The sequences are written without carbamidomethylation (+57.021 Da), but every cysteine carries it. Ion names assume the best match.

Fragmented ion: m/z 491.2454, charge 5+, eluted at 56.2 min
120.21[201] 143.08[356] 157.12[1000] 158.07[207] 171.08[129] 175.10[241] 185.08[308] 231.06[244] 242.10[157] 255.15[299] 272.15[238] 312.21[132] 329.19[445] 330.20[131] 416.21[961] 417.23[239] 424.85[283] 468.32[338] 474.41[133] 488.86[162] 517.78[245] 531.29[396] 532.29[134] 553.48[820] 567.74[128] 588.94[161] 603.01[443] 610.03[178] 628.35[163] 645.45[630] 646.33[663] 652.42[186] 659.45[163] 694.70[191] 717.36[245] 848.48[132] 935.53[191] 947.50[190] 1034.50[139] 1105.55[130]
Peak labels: 175.10 -> y(1) +R, 272.15 -> y(2) +P, 329.19 -> y(3) +G, 416.21 -> y(4) +S, 531.29 -> y(5) +D, 646.33 -> y(6) +N[Deamidated], 717.36 -> y(7) +A, 185.08 -> b(2) +AL, 242.10 -> b(3) +G, 645.45 -> b(12)(2+), 603.01 -> b(17)(3+), 255.15 -> y(2)-NH3, 312.21 -> y(3)-NH3, 628.35 -> y(6)-H2O, 947.50 -> y(9)-H2O, 157.12 -> a(2) or y(1)-H2O, 120.21 -> F immonium, 417.23 -> y(4) M+1, 532.29 -> y(5) M+1
Peptide call: ALGISPFHEHAEVVFTAN[Deamidated]DSGPR
Estimated confidence: confident, 98%
Modified residues: deamidation on N18 | Calculated mass: 2451.1819 Da | Bond coverage: 10 of 22 | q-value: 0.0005 | Taxon: Homo sapiens | Order taken from the database: A1-L2, I4-E12, V13-T16

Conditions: Origin (species): Homo sapiens. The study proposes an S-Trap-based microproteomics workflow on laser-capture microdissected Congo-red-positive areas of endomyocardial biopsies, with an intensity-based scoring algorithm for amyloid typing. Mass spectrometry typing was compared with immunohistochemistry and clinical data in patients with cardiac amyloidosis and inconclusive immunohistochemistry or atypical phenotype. Conditions of this sample: material: endomyocardial biopsy, amyloid-rich microdissected area; clinical group: cardiac amyloidosis; extract: S-Trap tryptic digest. The sample was digested using trypsin. Which instrument and fragmentation? Orbitrap Fusion and HCD. Fragment masses are of low resolution, good to about 0.5 m/z.